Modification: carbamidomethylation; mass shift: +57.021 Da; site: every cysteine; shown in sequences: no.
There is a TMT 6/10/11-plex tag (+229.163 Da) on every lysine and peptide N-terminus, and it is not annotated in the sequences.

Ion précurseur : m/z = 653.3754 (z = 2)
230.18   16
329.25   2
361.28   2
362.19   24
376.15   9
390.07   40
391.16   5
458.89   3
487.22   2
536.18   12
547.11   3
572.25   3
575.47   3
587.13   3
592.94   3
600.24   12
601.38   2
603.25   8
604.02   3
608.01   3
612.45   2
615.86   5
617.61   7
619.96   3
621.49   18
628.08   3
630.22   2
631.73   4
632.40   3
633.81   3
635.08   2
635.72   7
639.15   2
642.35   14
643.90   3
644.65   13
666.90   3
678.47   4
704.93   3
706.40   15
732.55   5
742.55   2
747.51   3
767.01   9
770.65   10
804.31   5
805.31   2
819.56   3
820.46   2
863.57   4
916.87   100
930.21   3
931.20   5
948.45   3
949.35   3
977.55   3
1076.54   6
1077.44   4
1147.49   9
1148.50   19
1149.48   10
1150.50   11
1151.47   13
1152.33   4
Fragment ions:
mz,ion
376.15,y1 +K
536.18,y2 +C
706.40,y4 +GL
819.56,y5 +L
390.07,b1 +C
487.22,b2 +P
600.24,b3 +L
362.19,a1
572.25,a3
391.16,b1 isotope
601.38,b3 isotope
Proposed peptides:
1. CPLGLCK | 90%
Mods: only the fixed ones; Calculated monoisotopic mass: 1304.7350 Da; Precursor mass error: +0.9 ppm; Matched intensity: 25%; Backbone bonds with an ion: 5 of 6; Observed mass: 1304.736 Da

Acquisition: Species listed for the study: Homo sapiens and Mus musculus. The protein sample was treated with trypsin for digestion. The technique used to fragment the peptides was CID. Expect fragment mass errors of up to 0.5 m/z.